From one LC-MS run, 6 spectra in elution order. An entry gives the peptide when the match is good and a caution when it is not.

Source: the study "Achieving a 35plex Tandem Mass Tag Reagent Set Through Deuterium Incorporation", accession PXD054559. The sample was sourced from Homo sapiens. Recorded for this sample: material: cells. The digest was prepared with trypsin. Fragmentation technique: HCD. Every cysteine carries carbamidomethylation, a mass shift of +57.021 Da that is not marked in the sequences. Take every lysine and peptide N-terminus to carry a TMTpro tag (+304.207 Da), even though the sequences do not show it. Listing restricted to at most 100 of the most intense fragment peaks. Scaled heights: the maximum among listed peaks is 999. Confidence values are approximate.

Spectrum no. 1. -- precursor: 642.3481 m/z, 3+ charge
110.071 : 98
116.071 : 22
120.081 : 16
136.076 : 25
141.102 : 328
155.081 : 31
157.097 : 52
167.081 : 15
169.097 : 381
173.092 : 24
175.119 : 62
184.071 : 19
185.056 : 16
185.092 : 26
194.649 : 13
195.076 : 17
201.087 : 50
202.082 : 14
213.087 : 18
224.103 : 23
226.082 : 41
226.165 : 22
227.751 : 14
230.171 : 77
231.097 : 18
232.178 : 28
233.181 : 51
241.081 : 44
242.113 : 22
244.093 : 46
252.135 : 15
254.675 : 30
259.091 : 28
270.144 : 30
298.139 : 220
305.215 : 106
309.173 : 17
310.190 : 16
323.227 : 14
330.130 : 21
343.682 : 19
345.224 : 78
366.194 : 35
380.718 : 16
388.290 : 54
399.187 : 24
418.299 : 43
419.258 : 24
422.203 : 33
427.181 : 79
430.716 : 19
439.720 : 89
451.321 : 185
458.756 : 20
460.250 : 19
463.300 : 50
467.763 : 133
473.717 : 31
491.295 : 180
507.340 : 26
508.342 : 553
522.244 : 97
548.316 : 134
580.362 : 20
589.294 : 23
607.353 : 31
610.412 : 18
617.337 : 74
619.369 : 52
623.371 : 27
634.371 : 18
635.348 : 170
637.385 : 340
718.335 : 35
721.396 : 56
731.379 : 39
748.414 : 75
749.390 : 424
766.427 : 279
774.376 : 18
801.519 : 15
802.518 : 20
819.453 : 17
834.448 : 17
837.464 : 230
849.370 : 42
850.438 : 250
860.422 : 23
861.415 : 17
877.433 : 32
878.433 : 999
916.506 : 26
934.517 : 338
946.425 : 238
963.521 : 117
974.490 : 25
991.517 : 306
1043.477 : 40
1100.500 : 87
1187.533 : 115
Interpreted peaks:
- b5, 878.433
- y2, 508.342
- b4, 749.390
- int. PA, 169.097
- y3, 637.385
- y6, 934.517
- int. PA-CO, 141.102
- b6, 991.517
- y4, 766.427
- a5, 850.438
- y5, 837.464
- int. PAE, 298.139
- y1, 451.321
- b1, 491.295
- b3, 635.348
- b2, 548.316
- y6++, 467.763
- a6, 963.521
- cleaved tag, 305.215
- int. PAEE, 427.181
- y4-H2O, 748.414
- b3-H2O, 617.337
- a4, 721.396
- y3-H2O, 619.369
- a1, 463.300
- int. AE, 201.087
- int. NE, 244.093
- int. EE-H2O, 241.081
- int. NE-H2O, 226.082
- b4-H2O, 731.379
- a3, 607.353
- y2++, 254.675
- int. EE, 259.091
- y6-H2O, 916.506
- b6-NH3, 974.490
- int. AE-CO, 173.092
- b5-H2O, 860.422
- y1++, 226.165
- int. AEE, 330.130
- y6-H2O++, 458.756
- int. SN-H2O, 184.071
- int. EE-CO, 231.097
- y5-H2O, 819.453
- b5-NH3, 861.415
- y3-H2O++, 310.190
- int. SN, 202.082
Assignment: WGSNELPAEEGK
P(correct): 99%
Molecular formula: C73[13C]14H135N17[15N]4O27
Explained intensity: 76%
Taxon: Homo sapiens
Residues the ladder does not order: none

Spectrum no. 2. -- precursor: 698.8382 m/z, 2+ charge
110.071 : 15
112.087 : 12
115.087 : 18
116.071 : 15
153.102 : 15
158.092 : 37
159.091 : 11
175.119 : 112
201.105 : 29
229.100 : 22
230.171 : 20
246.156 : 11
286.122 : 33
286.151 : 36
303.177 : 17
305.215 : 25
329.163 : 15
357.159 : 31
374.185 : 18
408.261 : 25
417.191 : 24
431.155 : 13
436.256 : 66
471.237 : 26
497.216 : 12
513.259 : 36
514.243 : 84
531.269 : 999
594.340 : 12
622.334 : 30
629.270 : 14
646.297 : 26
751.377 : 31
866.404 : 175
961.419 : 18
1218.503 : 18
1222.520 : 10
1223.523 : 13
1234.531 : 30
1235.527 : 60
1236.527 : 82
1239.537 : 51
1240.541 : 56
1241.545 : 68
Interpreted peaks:
- y5, 531.269
- b4, 866.404
- y1, 175.119
- y5-NH3, 514.243
- b1, 436.256
- y1-NH3, 158.092
- y3-NH3, 286.151
- int. PMG, 286.122
- int. PMGA, 357.159
- b3, 751.377
- b2, 622.334
- int. PM-CO, 201.105
- y6, 646.297
- cleaved tag, 305.215
- a1, 408.261
- y4-NH3, 417.191
- int. PM, 229.100
- y8, 961.419
- y3, 303.177
- y6-NH3, 629.270
- int. WED, 431.155
- R-NH3 immonium, 112.087
- a2, 594.340
- y2, 246.156
- W immonium, 159.091
Assignment: MWEDPMGAR
P(correct): 99%
Molecular formula: C54[13C]7H94N14[15N]2O17S2
Explained intensity: 77%
Taxon: Homo sapiens
Residues the ladder does not order: P5-M6

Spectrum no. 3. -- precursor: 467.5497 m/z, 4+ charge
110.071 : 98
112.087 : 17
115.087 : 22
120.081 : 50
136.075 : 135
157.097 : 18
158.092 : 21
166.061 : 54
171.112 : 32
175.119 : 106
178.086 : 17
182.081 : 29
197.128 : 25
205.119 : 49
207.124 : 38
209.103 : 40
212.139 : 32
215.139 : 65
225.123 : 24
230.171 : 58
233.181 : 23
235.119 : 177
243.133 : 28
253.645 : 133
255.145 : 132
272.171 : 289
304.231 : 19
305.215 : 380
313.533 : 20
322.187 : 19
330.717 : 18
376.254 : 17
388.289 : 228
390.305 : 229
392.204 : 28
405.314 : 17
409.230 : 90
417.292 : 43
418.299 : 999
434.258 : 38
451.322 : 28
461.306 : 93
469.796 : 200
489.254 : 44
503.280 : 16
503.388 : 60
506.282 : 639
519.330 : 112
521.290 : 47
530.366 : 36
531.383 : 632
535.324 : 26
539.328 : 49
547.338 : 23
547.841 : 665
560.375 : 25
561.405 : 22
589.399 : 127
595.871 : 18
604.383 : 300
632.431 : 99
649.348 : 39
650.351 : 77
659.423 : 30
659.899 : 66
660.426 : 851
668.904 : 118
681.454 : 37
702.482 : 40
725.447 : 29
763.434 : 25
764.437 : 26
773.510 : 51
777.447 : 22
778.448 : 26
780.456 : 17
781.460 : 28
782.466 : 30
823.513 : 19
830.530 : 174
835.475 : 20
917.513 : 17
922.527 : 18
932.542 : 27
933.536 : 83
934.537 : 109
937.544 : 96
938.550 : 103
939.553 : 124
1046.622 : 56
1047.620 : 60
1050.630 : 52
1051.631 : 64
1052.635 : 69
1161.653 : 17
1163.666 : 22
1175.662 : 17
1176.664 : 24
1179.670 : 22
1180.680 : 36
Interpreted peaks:
- b1, 418.299
- b3, 660.426
- y7++, 547.841
- y4, 506.282
- b2, 531.383
- cleaved tag, 305.215
- y8++, 604.383
- y2, 272.171
- a1, 390.305
- y5++, 469.796
- int. PH, 235.119
- b5, 830.530
- y4++, 253.645
- y2-NH3, 255.145
- int. GVK, 589.399
- y9++, 668.904
- y6++, 519.330
- y1, 175.119
- a3, 632.431
- H immonium, 110.071
- y3, 409.230
- y9-H2O++, 659.899
- int. LE-CO, 215.139
- a2, 503.388
- b4, 773.510
- y3++, 205.119
- y7-NH3++, 539.328
- y4-NH3, 489.254
- int. LGVK, 702.482
- int. PH-CO, 207.124
- b7++, 681.454
- int. KP, 530.366
- int. LG, 171.112
- y10++, 725.447
- y3-NH3, 392.204
- int. LE, 243.133
- int. LE-H2O, 225.123
- y1-NH3, 158.092
- y5+++, 313.533
- int. GV, 157.097
- y8-NH3++, 595.871
- R-NH3 immonium, 112.087
Assignment: LLELGVKPHPR
P(correct): 99%
Molecular formula: C74[13C]14H149N19[15N]4O20
Explained intensity: 74%
Taxon: Homo sapiens
Residues the ladder does not order: none

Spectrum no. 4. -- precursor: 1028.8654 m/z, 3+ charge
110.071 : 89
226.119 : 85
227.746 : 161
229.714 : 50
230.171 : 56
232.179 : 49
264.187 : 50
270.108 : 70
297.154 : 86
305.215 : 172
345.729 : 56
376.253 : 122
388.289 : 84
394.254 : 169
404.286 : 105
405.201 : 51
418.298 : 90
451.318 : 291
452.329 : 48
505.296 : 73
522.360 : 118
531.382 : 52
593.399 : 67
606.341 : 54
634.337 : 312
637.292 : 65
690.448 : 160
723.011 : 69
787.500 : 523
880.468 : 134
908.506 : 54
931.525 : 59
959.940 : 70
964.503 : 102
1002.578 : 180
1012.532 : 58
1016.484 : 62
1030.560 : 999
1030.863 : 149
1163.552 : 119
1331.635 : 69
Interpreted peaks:
- y5, 787.500
- b3, 634.337
- y1, 451.318
- y7, 1002.578
- cleaved tag, 305.215
- y5++, 394.254
- y4, 690.448
- b1, 376.253
- y2, 522.360
- int. APAG, 297.154
- int. PAG, 226.119
- b2, 505.296
- int. PGD, 270.108
- y3, 593.399
- y4++, 345.729
- a3, 606.341
Assignment: AEEPM(ox)ATEPAPAGAPGDLGSQPPAAK
P(correct): 70%
Lower-ranked matches: AEEPMATEPAPAGAP(ox)GDLGSQPPAAK, 20%
Taxon: Homo sapiens

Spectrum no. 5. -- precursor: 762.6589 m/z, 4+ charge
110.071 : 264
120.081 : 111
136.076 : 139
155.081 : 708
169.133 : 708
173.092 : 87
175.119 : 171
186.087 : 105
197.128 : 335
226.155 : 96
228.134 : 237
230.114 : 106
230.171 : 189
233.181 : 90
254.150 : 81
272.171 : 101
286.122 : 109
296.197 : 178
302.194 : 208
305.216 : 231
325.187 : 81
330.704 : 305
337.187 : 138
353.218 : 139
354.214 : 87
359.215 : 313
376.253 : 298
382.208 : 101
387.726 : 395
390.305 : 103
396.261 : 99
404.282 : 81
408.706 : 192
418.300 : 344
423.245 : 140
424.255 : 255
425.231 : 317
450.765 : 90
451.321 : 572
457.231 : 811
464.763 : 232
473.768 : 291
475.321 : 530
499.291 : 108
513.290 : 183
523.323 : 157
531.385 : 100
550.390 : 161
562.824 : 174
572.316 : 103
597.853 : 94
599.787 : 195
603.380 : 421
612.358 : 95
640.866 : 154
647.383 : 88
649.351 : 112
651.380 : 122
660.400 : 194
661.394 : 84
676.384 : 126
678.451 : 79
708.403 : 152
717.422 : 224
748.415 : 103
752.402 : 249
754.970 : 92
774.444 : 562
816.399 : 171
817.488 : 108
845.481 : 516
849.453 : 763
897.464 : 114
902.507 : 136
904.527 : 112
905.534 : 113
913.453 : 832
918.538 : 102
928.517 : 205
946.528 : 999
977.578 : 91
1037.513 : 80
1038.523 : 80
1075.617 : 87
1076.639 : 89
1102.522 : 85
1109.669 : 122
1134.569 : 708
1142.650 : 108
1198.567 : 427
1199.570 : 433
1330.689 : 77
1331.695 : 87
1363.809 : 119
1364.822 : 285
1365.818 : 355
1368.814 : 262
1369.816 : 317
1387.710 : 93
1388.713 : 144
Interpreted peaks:
- b8, 946.528
- y8, 913.453
- y8++, 457.231
- y8-CH4SO, 849.453
- y11-CH4SO, 1134.569
- b6, 774.444
- b2, 475.321
- b7, 845.481
- y11 isotope, 1199.570
- y11, 1198.567
- b3, 603.380
- y8-CH4SO++, 425.231
- b1, 376.253
- int. PVVGA, 424.255
- y7-CH4SO, 752.402
- int. VGA, 228.134
- cleaved tag, 305.216
- b5, 717.422
- b8-H2O, 928.517
- y11++, 599.787
- b4, 660.400
- y7++, 408.706
- int. PVV, 296.197
- y7, 816.399
- y1, 175.119
- int. PVVGAV, 523.323
- y14-CH4SO isotope, 1388.713
- int. PVVG, 353.218
- int. PGM, 286.122
- b10, 1142.650
- a7, 817.488
- int. GAT, 230.114
- int. GGA, 186.087
- y5, 572.316
- a8, 918.538
- int. VQGP, 382.208
- y2, 272.171
- y14-CH4SO, 1387.710
- y13-CH4SO isotope, 1331.695
- int. GPV, 254.150
- y13-CH4SO, 1330.689
Assignment: AVQGGGATPVVGAVQGPVPGMPPM(ox)TQAPR
P(correct): 99%
Molecular formula: C126[13C]7H220N36[15N]2O39S2
Explained intensity: 53%
Taxon: Homo sapiens
Residues the ladder does not order: P9-V10, V11-V18, P19-M21, P23-M24, T25-A27

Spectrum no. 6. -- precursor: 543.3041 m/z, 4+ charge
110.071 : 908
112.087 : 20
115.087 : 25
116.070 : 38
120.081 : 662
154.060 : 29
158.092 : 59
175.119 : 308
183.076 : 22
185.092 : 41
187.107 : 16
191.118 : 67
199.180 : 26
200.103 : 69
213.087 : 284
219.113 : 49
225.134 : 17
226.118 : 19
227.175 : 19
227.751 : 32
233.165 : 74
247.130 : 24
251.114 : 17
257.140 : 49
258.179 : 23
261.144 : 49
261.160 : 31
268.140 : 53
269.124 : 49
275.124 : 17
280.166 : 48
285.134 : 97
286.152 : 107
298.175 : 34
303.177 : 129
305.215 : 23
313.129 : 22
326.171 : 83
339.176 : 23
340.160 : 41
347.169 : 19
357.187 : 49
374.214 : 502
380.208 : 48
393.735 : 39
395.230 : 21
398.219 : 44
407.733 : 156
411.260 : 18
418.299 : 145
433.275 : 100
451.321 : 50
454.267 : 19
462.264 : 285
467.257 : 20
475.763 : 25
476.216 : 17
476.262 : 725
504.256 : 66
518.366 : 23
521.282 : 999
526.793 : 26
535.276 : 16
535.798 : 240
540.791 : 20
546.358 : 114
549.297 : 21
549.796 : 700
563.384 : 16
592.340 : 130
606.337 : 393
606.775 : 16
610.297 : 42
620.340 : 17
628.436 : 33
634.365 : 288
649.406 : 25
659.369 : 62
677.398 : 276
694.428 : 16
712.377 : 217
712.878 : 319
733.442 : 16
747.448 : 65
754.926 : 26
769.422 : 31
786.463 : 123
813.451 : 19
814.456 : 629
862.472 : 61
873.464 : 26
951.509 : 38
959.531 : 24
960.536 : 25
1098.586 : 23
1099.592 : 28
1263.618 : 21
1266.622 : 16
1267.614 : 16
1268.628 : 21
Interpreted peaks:
- y4, 521.282
- H immonium, 110.071
- b5++, 476.262
- b6++, 549.796
- F immonium, 120.081
- b4, 814.456
- y3, 374.214
- b7++, 606.337
- b9++ isotope, 712.878
- y1, 175.119
- y5, 634.365
- int. PD, 213.087
- b3, 677.398
- b9++, 712.377
- b4++, 407.733
- y2, 303.177
- a4, 786.463
- b2, 546.358
- y2-NH3, 286.152
- b1, 433.275
- int. HF, 285.134
- int. IPD, 326.171
- int. FI-CO, 233.165
- int. AQ, 200.103
- int. FA-CO, 191.118
- y4-NH3, 504.256
- y6, 747.448
- y7, 862.472
- y1-NH3, 158.092
- y3-NH3, 357.187
- int. HF-CO, 257.140
- int. FA, 219.113
- y4++, 261.144
- int. HFI, 398.219
- int. PD-CO, 185.092
- b5, 951.509
- int. FI, 261.160
- b6 isotope, 1099.592
- int. LL-CO, 199.180
- a3, 649.406
- y8 isotope, 960.536
- int. HH-CO, 247.130
- y8, 959.531
- cleaved tag, 305.215
- a2, 518.366
- b6, 1098.586
- R-NH3 immonium, 112.087
- b6-H2O++, 540.791
- b5-H2O++, 467.257
- int. LL, 227.175
- int. FAQ, 347.169
- int. HH, 275.124
- int. HHFI, 535.276
Assignment: QIMHHFIPDLLFAQR
P(correct): 99%
Molecular formula: C95[13C]7H157N25[15N]2O23S
Explained intensity: 82%
Taxon: Homo sapiens
Residues the ladder does not order: none